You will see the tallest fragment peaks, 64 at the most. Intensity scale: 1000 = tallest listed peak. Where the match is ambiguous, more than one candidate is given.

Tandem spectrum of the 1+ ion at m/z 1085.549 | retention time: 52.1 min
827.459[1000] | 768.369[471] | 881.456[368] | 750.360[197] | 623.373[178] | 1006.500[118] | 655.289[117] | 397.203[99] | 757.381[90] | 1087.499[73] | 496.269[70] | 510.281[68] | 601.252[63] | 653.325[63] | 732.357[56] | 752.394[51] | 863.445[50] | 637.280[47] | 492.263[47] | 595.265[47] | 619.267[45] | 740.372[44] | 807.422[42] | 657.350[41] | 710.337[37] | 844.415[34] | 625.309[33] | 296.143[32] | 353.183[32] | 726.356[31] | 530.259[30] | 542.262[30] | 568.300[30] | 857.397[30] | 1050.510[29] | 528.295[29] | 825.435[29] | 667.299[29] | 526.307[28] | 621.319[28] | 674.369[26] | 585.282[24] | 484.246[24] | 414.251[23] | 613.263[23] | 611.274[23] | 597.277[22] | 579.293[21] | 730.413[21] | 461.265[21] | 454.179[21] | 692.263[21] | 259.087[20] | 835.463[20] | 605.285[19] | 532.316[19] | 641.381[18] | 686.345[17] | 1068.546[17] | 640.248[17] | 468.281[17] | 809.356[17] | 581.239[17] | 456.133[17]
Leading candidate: EEPPTTLLW - 0.99
Modifications: none | Elemental formula: C51H76N10O16 | Bonds covered: 6 of 8 | Species: Homo sapiens | Measured neutral mass: 1084.542 Da | Stretches of unproven order: P4-T5
Peaks accounted for: 532.316 = y4, 730.413 = y6 +PT, 827.459 = y7 +P, 259.087 = b2 +EE, 655.289 = b6, 768.369 = b7 +L, 881.456 = b8 +L, 637.280 = b6-18, 750.360 = b7-18, 863.445 = b8-18, 740.372 = a7, 1068.546 = prec-17, 397.203 = int PPTT, 510.281 = int PPTTL, 623.373 = int PPTTLL

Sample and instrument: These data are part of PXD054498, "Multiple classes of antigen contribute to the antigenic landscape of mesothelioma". Species: Homo sapiens. The sample: material: pleural effusion cells; clinical group: epithelioid malignant pleural mesothelioma; extract: HLA class I peptides (W6/32 immunoprecipitation). Note that the peptides were measured with no protease digestion. The instrument was Bruker Daltonics timsTOF series.